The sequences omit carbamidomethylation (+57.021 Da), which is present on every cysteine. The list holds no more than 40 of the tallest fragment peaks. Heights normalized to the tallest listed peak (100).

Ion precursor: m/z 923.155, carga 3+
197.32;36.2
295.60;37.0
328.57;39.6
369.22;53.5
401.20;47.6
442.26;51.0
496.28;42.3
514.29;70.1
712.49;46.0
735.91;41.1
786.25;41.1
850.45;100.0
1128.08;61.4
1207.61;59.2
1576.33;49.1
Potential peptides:
- ALDTLIQSGPSLNHLTGAGAPQQQPPR [0.60]
- another sequence or form [0.40]
Observed mass: 2766.443 Da
Annotated peaks:
369.22  y3
401.20  b4
496.28  b5-H2O
514.29  b5
850.45  y7
1207.61  y12

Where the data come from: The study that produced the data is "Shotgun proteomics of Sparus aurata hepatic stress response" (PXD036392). The origin of the sample is Sparus aurata. Protease used: trypsin. Recorded on Q Exactive.